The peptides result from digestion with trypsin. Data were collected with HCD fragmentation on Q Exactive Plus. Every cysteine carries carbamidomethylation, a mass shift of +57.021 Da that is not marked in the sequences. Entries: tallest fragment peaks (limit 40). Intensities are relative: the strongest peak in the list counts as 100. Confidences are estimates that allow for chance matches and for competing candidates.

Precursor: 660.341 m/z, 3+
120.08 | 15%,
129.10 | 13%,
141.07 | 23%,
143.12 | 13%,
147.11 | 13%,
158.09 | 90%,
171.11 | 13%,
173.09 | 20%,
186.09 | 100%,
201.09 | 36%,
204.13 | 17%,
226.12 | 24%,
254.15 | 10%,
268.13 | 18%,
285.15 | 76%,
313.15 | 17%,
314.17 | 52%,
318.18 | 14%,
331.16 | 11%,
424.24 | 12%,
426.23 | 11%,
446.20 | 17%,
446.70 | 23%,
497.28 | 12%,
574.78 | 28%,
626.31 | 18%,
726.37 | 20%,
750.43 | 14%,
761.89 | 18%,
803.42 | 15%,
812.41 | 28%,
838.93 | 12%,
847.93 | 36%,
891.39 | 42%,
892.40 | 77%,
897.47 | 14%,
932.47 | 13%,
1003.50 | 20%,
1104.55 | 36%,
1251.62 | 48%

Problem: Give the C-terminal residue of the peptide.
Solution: Lysine, K.

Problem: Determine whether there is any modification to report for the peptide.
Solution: No, nothing to report.

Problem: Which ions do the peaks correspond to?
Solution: b2 at 186.09, a2 at 158.09, b3 at 285.15, y11 at 1251.62, AE internal at 201.09, y10 at 1104.55, y16^2 at 847.93, y15^2 at 812.41, AT internal at 173.09, y13^2 at 726.37, y9 at 1003.50, y11^2 at 626.31, y14^2 at 761.89, b3-NH3 at 268.13, y2 at 204.13, y7 at 803.42, immonium F at 120.08, y3 at 318.18, y17^2 at 897.47, AV-CO internal at 143.12, y1-H2O at 129.10, y1 at 147.11, AV internal at 171.11, y8 at 932.47, y16-H2O^2 at 838.93, ATAS internal at 331.16

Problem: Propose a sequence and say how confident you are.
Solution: NAVATASIFTAEEKEVNGK
Certainty: secure, 99%